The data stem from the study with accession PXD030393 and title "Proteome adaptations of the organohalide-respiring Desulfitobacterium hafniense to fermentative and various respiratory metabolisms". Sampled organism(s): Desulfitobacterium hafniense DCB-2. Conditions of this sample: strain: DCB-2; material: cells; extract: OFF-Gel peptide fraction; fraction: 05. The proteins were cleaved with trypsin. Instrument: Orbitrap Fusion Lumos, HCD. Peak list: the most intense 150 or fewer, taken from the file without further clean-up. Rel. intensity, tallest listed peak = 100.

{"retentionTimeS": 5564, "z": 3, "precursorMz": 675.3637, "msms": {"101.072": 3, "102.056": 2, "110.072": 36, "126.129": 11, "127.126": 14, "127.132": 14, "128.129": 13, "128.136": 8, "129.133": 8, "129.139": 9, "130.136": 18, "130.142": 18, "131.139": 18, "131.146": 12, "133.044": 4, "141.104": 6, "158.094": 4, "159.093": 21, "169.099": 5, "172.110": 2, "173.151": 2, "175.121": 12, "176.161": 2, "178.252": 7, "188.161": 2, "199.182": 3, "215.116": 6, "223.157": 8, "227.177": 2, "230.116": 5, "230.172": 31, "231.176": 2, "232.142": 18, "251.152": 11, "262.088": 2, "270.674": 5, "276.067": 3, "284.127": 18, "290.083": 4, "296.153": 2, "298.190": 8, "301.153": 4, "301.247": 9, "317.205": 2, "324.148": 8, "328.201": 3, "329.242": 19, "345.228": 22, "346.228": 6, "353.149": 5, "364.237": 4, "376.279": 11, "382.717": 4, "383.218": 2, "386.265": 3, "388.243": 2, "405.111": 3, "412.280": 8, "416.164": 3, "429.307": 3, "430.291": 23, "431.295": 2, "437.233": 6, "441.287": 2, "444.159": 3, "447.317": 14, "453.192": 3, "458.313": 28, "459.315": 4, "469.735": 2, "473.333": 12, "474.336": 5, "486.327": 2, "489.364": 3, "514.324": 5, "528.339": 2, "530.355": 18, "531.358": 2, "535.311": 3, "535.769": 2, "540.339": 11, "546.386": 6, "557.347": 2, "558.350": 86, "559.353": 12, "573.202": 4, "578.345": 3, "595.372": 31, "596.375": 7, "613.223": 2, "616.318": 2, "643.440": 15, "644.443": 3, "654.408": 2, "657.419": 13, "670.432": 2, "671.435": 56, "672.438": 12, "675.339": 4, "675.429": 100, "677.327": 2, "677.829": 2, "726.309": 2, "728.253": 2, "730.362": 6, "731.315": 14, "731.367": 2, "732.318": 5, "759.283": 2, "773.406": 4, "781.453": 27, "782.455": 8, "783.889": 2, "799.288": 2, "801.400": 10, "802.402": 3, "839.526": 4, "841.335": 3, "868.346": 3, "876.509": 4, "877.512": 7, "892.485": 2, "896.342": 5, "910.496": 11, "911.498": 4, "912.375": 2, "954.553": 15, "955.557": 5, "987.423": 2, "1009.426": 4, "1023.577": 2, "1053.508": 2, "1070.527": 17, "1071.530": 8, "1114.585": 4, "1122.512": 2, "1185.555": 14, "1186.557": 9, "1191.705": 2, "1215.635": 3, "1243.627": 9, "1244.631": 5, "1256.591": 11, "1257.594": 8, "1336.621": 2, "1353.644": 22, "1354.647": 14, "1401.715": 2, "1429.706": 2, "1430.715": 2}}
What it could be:
1) [+229.1629]-VTQLPADC[+57.0215]EWHLIGR, probability 99%
Modified residues: a TMT 6/10/11-plex tag on the N-terminus and carbamidomethylation on C8 | Chemical formula: C87[13C]4H143N24[15N]O25S | Theoretical neutral mass: 2023.0512 Da | Mass error: +8.9 ppm | Cleavages seen: 14 of 14 | Protein: Pyridoxal phosphate homeostasis protein (Dhaf_4047, B8FT41) | Species: Desulfitobacterium hafniense | Measured neutral mass: 2023.069 Da | Residues the ladder does not order: none
Peak assignments: 101.07 (imm Q), 102.06 (imm E), 110.07 (imm H), 126.13 (reporter ion), 127.13 (reporter ion), 127.13 (reporter ion), 128.13 (reporter ion), 128.14 (reporter ion), 129.13 (reporter ion), 129.14 (reporter ion), 130.14 (reporter ion), 130.14 (reporter ion), 131.14 (reporter ion), 131.15 (reporter ion), 133.04 (imm C(cam)), 141.10 (PA-CO internal), 158.09 (y1-NH3), 159.09 (imm W), 169.10 (PA internal), 175.12 (y1), 199.18 (LI-CO internal), 215.12 (y2-NH3), 223.16 (HL-CO internal), 227.18 (LI internal), 230.12 (TQ internal), 230.17 (whole tag), 231.18 (whole tag 13C), 232.14 (y2), 251.15 (HL internal), 262.09 (C[+57.0215]E-CO internal), 276.07 (DC[+57.0215] internal), 284.13 (PAD internal), 290.08 (C[+57.0215]E internal), 296.15 (WH-CO internal), 298.19 (y5^2), 301.25 (a1), 324.15 (WH internal), 328.20 (y3-NH3), 329.24 (b1), 345.23 (y3), 346.23 (y3 13C), 364.24 (HLI internal), 382.72 (y6-NH3^2), 383.22 (y6-NH3^2 13C), 405.11 (DC[+57.0215]E internal), 412.28 (b2-H2O), 430.29 (b2), 431.30 (b2 13C), 437.23 (WHL internal), 441.29 (y4-NH3), 444.16 (PADC[+57.0215] internal), 453.19 (EWH internal), 458.31 (y4), 459.32 (y4 13C), 530.36 (a3), 531.36 (a3 13C), 535.77 (y8^2), 540.34 (b3-H2O), 558.35 (b3), 559.35 (b3 13C), 573.20 (PADC[+57.0215]E internal), 578.35 (y5-NH3), 595.37 (y5), 596.38 (y5 13C), 613.22 (C[+57.0215]EWH internal), 643.44 (a4), 644.44 (a4 13C), 654.41 (b4-NH3), 671.44 (b4), 672.44 (b4 13C), 677.33 (y11^2), 677.83 (y11^2 13C), 759.28 (PADC[+57.0215]EW internal), 781.45 (y6), 782.46 (y6 13C), 783.89 (b11^2), 839.53 (b6), 892.49 (y7-H2O), 910.50 (y7), 911.50 (y7 13C), 954.55 (b7), 955.56 (b7 13C), 1053.51 (y8-NH3), 1070.53 (y8), 1071.53 (y8 13C), 1114.59 (b8), 1185.56 (y9), 1186.56 (y9 13C), 1215.64 (a9), 1243.63 (b9), 1244.63 (b9 13C), 1256.59 (y10), 1257.59 (y10 13C), 1336.62 (y11-NH3), 1353.64 (y11), 1354.65 (y11 13C), 1401.72 (a10), 1429.71 (b10), 1430.72 (b10 13C)